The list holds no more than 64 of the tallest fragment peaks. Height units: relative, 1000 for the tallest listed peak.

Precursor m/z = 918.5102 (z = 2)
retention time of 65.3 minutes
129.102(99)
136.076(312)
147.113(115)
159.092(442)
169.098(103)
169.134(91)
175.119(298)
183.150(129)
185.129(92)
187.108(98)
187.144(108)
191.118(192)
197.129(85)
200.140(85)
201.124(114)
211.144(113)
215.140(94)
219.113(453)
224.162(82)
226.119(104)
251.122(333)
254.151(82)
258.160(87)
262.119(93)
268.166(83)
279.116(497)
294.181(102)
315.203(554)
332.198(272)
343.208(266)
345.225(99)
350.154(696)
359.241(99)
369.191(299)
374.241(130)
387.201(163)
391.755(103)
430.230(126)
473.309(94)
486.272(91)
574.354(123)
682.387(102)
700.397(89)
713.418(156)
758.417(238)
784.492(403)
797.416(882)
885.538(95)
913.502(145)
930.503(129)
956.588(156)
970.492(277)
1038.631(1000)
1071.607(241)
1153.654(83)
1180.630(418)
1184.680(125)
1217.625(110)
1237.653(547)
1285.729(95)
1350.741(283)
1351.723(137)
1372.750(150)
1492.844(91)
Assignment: VTWVLGPLPDGLAGDVAR
Probability correct: 0.98
Runners-up: none found
Theoretical neutral mass: 1834.9941 Da | Precursor mass error: +6.4 ppm | Matched intensity: 25% | Bonds covered: 9 of 17 | Measured neutral mass: 1835.006 Da
Fragment ions:
129.102(99) (unknown)
136.076(312) (unknown)
147.113(115) (unknown)
159.092(442) (W immonium)
169.098(103) (unknown)
169.134(91) (unknown)
175.119(298) (y1)
183.150(129) (unknown)
185.129(92) (unknown)
187.108(98) (unknown)
187.144(108) (unknown)
191.118(192) (unknown)
197.129(85) (unknown)
200.140(85) (unknown)
201.124(114) (b2)
211.144(113) (unknown)
215.140(94) (unknown)
219.113(453) (unknown)
224.162(82) (unknown)
226.119(104) (unknown)
251.122(333) (unknown)
254.151(82) (unknown)
258.160(87) (unknown)
262.119(93) (unknown)
268.166(83) (int(LGP))
279.116(497) (unknown)
294.181(102) (unknown)
315.203(554) (unknown)
332.198(272) (unknown)
343.208(266) (unknown)
345.225(99) (y3)
350.154(696) (unknown)
359.241(99) (unknown)
369.191(299) (b3-H2O)
374.241(130) (unknown)
387.201(163) (b3)
391.755(103) (unknown)
430.230(126) (unknown)
473.309(94) (unknown)
486.272(91) (b4)
574.354(123) (unknown)
682.387(102) (unknown)
700.397(89) (unknown)
713.418(156) (unknown)
758.417(238) (y8)
784.492(403) (unknown)
797.416(882) (unknown)
885.538(95) (unknown)
913.502(145) (unknown)
930.503(129) (unknown)
956.588(156) (unknown)
970.492(277) (y10)
1038.631(1000) (unknown)
1071.607(241) (unknown)
1153.654(83) (unknown)
1180.630(418) (y12)
1184.680(125) (unknown)
1217.625(110) (unknown)
1237.653(547) (y13)
1285.729(95) (unknown)
1350.741(283) (y14)
1351.723(137) (unknown)
1372.750(150) (unknown)
1492.844(91) (unknown)
Apparently also in the isolation window: MFALSTLDATPLTVNLK, charge 2, m/z 918.00; its peaks: 147.11 [y1], 279.12 [b2], 350.15 [b3], 374.24 [y3], 473.31 [y4], 574.35 [y5], 784.49 [y7], 885.54 [y8], 1071.61 [y10]

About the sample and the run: Organism of origin: Streptomyces peucetius subsp. caesius. The industrial Streptomyces peucetius strain G001 was engineered with aclarubicin and rhodomycin pathway genes and a dnrS deletion to produce N,N-dimethylated anthracyclines. Label-free quantitative proteomics of the engineered strain MAG304, grown in E1 medium and harvested after 2, 3 or 4 days, was used to check whether the P450 DoxA is abundant enough. Peptides were generated by digestion with trypsin. Fragmentation by HCD; spectra measured on Q Exactive HF.